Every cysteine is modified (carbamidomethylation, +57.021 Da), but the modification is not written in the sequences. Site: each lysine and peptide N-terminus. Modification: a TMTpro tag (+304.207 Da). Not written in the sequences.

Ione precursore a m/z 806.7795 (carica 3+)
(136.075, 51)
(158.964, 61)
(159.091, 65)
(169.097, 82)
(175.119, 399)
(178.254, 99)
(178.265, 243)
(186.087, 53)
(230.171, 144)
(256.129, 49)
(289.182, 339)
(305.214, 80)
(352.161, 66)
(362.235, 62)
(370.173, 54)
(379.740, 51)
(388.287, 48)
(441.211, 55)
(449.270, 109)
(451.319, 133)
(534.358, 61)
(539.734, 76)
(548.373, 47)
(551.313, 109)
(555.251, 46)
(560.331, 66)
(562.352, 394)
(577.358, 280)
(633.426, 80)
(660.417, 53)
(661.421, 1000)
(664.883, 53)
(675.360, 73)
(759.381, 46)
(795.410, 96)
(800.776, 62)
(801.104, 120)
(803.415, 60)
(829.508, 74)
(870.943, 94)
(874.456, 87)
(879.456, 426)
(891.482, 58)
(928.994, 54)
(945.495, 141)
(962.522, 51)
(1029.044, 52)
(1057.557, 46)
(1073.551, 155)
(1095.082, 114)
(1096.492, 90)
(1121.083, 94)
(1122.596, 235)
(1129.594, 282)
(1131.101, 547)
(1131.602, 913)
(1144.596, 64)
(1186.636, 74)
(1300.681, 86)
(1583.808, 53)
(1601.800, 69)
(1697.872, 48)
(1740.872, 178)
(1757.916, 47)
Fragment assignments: 175.119 y1 +R, 577.358 y4 +FVR, 289.182 y4++, 891.482 y7 +AQD, 962.522 y8 +A, 795.410 y14++, 1757.916 y16 +PA, 879.456 y16++, 928.994 y17++ +V, 1029.044 y19++ +SL, 362.235 b1 +G, 449.270 b2 +S, 562.352 b3 +L, 661.421 b4 +V, 829.508 b6 +PA, 1122.596 b19++, 560.331 y4-NH3, 675.360 y5-NH3, 803.415 y6-NH3, 874.456 y7-NH3, 945.495 y8-NH3, 1073.551 y9-NH3, 1186.636 y10-NH3, 1300.681 y11-NH3, 1740.872 y16-NH3, 870.943 y16-NH3++, 534.358 a3, 633.426 a4, 800.776 parent-H2O+++, 801.104 parent-NH3+++, 169.097 int. PA, 186.087 int. NA, 256.129 int. PAS, 370.173 int. PASN, 441.211 int. PASNA, 555.251 int. PASNAN, 305.214 intact tag
Ranking:
#1 GSLVPASNANLQAAQDFVRR (confidence 0.90)
Bond coverage: 9 of 19; Source protein: Inter-alpha-trypsin inhibitor heavy chain H1 (Itih1, Q61702); Position in protein: 339-358; Taxon: Mus musculus; Neutral mass: 2417.317 Da; Order not shown by the fragments: P5-A6, S7-Q12, A14-D16, F17-R19

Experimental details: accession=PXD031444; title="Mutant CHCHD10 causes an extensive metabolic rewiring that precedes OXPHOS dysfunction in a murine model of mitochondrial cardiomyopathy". Organism(s): Mus musculus. Experimental condition: material: heart. Protein cleavage by trypsin. Acquisition details: instrument Orbitrap Fusion Lumos, fragmentation HCD.